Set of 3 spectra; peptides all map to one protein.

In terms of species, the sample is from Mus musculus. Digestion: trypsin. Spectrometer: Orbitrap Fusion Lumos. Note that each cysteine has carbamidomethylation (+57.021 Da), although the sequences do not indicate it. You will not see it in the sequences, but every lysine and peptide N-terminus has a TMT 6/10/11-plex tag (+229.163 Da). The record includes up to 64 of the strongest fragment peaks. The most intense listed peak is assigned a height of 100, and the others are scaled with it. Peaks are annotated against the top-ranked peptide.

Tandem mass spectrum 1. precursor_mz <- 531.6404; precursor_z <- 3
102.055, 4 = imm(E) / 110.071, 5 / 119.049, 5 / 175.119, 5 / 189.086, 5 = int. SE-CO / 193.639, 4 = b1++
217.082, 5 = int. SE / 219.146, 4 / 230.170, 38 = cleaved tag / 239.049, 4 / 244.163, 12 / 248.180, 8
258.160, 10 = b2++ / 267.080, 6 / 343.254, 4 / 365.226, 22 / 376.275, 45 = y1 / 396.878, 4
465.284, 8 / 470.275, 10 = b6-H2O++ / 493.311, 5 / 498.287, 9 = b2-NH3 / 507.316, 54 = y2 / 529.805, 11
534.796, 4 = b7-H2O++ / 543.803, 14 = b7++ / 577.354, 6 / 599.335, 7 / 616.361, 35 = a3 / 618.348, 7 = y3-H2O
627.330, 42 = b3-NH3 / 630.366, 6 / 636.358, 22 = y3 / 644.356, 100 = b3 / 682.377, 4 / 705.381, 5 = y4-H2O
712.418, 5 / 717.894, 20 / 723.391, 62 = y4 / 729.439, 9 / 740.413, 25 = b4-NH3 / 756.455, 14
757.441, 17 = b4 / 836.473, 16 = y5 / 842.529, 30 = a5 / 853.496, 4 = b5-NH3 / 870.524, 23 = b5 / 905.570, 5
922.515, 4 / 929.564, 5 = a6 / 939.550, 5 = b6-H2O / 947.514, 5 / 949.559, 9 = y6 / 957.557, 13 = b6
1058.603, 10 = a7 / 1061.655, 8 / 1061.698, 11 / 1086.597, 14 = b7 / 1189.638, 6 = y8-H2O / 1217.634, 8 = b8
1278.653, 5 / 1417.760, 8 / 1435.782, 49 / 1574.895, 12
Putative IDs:
- REEILSEMK (confidence 99%)

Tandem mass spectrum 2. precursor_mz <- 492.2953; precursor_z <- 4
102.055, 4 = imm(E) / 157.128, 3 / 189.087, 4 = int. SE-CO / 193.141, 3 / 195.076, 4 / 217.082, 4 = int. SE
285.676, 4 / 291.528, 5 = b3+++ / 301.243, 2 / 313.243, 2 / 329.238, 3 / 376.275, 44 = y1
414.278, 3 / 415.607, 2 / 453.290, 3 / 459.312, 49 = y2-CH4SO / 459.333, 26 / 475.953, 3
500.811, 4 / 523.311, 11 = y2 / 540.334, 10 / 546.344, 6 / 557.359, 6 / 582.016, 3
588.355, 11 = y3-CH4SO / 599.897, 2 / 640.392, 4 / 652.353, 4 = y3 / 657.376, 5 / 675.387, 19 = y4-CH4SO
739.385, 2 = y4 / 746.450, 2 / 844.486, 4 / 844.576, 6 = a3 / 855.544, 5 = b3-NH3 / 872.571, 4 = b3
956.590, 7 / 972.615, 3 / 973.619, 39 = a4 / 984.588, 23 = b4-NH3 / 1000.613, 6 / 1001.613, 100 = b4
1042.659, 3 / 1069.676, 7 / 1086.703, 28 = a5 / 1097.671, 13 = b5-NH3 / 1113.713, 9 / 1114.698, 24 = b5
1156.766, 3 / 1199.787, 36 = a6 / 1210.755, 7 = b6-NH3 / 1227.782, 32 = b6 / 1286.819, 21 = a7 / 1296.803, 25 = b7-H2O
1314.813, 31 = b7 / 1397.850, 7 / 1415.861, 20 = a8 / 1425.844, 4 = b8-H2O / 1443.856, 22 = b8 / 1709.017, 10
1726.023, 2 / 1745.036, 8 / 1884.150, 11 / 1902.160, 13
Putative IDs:
- KREEILSEM(ox)K (confidence 99%)

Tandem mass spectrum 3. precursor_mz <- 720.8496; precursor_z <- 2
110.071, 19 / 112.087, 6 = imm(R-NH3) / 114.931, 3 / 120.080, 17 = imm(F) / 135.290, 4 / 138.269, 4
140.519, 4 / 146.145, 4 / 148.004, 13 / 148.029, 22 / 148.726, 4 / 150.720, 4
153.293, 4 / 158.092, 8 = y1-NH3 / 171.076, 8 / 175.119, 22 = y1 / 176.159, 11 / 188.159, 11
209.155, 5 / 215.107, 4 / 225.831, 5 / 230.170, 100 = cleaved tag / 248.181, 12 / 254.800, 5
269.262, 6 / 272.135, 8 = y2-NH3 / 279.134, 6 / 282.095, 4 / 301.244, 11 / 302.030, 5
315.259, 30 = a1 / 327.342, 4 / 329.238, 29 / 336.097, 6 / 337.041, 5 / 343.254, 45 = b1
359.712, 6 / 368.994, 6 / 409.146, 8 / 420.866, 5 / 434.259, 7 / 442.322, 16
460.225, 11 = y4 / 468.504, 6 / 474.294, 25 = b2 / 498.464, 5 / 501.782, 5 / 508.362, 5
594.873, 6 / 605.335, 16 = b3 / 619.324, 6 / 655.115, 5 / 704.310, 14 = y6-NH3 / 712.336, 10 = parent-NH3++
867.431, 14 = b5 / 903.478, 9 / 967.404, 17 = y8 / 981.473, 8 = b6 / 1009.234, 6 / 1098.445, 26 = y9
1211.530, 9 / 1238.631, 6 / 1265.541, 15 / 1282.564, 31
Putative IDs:
- LMMDFNGNNR (confidence 99%)

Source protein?
APOBEC1 complementation factor (A1cf, Q5YD48).

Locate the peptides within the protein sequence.
LMMDFNGNNR (87-96), KREEILSEMK (148-157), REEILSEMK (149-157).

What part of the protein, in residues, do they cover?
Coverage by residue: 20 of 595 (3%).